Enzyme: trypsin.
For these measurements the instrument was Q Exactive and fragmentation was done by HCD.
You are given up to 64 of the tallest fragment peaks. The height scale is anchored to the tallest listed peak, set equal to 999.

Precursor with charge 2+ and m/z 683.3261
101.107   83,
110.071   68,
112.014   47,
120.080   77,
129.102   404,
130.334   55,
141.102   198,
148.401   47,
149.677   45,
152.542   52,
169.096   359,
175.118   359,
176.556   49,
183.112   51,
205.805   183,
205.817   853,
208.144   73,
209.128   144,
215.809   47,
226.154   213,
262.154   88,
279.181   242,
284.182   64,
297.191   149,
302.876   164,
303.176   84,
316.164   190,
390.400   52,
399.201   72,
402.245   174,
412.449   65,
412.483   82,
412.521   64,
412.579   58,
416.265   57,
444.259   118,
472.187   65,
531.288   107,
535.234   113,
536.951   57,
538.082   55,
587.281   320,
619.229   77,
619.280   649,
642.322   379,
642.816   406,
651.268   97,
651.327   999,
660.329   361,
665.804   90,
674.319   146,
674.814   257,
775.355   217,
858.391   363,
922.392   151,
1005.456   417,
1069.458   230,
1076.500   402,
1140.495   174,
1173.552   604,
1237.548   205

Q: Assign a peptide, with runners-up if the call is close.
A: KPAFM(ox)DEEVQR (prob. 99%)

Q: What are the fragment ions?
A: 101.107 = a(1), 120.080 = immonium F, 175.118 = y(1), 208.144 = b(2)-H2O, 209.128 = b(2)-NH3, 226.154 = b(2), 279.181 = b(3)-H2O, 297.191 = b(3), 303.176 = y(2), 316.164 = internal PAF, 402.245 = y(3), 416.265 = a(4), 444.259 = b(4), 531.288 = y(4), 535.234 = y(8)++, 587.281 = y(10)-CH4SO++, 619.280 = y(10)++, 642.322 = y(5)-H2O, 651.327 = precursor-CH4SO++, 660.329 = y(5), 674.319 = precursor-H2O++, 674.814 = precursor-NH3++, 775.355 = y(6), 858.391 = y(7)-CH4SO, 922.392 = y(7), 1005.456 = y(8)-CH4SO, 1069.458 = y(8), 1076.500 = y(9)-CH4SO, 1140.495 = y(9), 1173.552 = y(10)-CH4SO, 1237.548 = y(10)

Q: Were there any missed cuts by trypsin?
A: Count: 0.

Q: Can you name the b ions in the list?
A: b2, b3 and b4.